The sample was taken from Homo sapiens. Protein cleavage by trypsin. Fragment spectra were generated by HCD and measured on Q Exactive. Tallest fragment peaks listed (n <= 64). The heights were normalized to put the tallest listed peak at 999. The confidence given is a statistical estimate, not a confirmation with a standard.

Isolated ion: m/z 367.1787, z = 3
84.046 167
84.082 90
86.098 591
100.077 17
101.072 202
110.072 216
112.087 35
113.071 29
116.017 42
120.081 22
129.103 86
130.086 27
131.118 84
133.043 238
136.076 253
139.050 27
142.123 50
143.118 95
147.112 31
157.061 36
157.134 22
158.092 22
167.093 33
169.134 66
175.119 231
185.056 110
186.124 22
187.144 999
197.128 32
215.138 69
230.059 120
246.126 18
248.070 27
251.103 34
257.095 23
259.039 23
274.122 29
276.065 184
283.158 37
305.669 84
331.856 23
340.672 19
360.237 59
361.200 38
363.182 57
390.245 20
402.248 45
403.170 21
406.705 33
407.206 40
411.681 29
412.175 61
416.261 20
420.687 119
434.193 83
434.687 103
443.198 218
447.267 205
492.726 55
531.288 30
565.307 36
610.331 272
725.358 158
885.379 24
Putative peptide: TLC(cam)DYSK(cam)R
Confidence in the match: highly likely
Competing matches: none
Molecular formula: C45H74N14O16S | Calculated mass: 1098.5128 Da | Error: +1.3 ppm | Explained intensity: 64% | Cleavages seen: 6 of 7 | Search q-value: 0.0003 | Taxon: Homo sapiens | Order not shown by the fragments: T1-L2
Marked peaks:
84.046 167 ?
84.082 90 ?
86.098 591 imm(L/I)
100.077 17 ?
101.072 202 ?
110.072 216 ?
112.087 35 imm(R-NH3)
113.071 29 ?
116.017 42 ?
120.081 22 ?
129.103 86 ?
130.086 27 ?
131.118 84 ?
133.043 238 imm(C(cam))
136.076 253 imm(Y)
139.050 27 ?
142.123 50 ?
143.118 95 ?
147.112 31 ?
157.061 36 ?
157.134 22 ?
158.092 22 y1-NH3
167.093 33 ?
169.134 66 ?
175.119 231 y1
185.056 110 ?
186.124 22 ?
187.144 999 a2
197.128 32 b2-H2O
215.138 69 b2
230.059 120 ?
246.126 18 internal-LC(cam)-CO
248.070 27 internal-C(cam)D-CO
251.103 34 internal-YS
257.095 23 ?
259.039 23 ?
274.122 29 internal-LC(cam)
276.065 184 internal-C(cam)D
283.158 37 ?
305.669 84 y4++
331.856 23 ?
340.672 19 ?
360.237 59 y2
361.200 38 ?
363.182 57 y5++
390.245 20 ?
402.248 45 ?
403.170 21 ?
406.705 33 ?
407.206 40 ?
411.681 29 ?
412.175 61 ?
416.261 20 ?
420.687 119 ?
434.193 83 y6-H2O++
434.687 103 y6-NH3++
443.198 218 y6++
447.267 205 y3
492.726 55 ?
531.288 30 ?
565.307 36 ?
610.331 272 y4
725.358 158 y5
885.379 24 ?